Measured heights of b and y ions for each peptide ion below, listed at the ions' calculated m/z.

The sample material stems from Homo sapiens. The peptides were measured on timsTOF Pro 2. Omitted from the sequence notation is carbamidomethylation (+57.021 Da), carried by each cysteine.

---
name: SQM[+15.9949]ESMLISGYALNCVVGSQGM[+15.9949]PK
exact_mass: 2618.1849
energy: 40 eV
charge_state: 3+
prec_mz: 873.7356
moz: [936.417, 492.176, 819.403, 720.334, 539.755, 579.208, 363.133, 842.395, 1064.515, 688.837, 1266.584, 918.471, 663.313, 710.248, 823.332, 1080.470, 332.160, 1078.502, 898.937, 1192.545]
ab: [10000, 7612, 7422, 6968, 6855, 6401, 5645, 5532, 5415, 5112, 5039, 4546, 4431, 4319, 4280, 3865, 3220, 1932, 1023, 379]
ion: ["b8", "b4", "y8", "y7", "y10 2+", "b5", "b3", "y16 2+", "y20 2+", "y13 2+", "y23 2+", "y9", "y6", "b6", "b7", "b10", "y6 2+", "y10", "y17 2+", "y11"]

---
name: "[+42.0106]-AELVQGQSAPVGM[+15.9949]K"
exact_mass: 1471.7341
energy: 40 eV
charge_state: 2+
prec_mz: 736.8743
moz: [356.182, 547.291, 833.419, 705.360, 351.170, 1018.499, 890.440, 455.250, 768.389, 640.330, 583.309, 618.328, 1117.567, 243.098]
ab: [10000, 7871, 5464, 4478, 4116, 4077, 3555, 3333, 3032, 2629, 2450, 2329, 2269, 221]
ion: ["b3", "y5", "y8", "y7", "y3", "y10", "y9", "b4", "b7", "b6", "b5", "y6", "y11", "b2"]

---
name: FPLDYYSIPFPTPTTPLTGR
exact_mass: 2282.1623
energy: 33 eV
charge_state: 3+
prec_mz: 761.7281
moz: [421.740, 520.790, 644.373, 943.521, 799.366, 1243.603, 842.473, 963.486, 473.239, 999.482, 1040.573, 642.851]
ab: [10000, 8560, 6519, 6367, 6318, 4924, 4875, 4626, 3582, 3582, 2686, 2140]
ion: ["y8 2+", "y10 2+", "y6", "y9", "b6", "b10", "y8", "y17 2+", "b4", "b8", "y10", "y12 2+"]

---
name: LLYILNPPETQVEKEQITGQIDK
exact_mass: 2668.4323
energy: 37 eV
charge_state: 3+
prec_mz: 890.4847
moz: [644.841, 921.976, 730.450, 970.502, 1027.524, 503.323, 884.480, 375.224, 560.304, 661.352, 1084.066, 1084.086, 827.503, 390.239, 1140.608, 1222.139, 1031.537, 758.404, 616.407, 902.494, 516.272, 503.282]
ab: [10000, 6392, 6079, 5684, 5625, 5396, 5229, 5029, 4404, 4006, 4006, 4006, 3921, 3835, 3494, 3240, 3040, 2954, 2756, 2727, 2415, 2386]
ion: ["y11 2+", "y16 2+", "b6", "y17 2+", "y18 2+", "b4", "b15 2+", "y3", "y5", "y6", "y19 2+", "b19 2+", "b7", "b3", "y20 2+", "y21 2+", "y9", "y13 2+", "b5", "y8", "y9 2+", "y4"]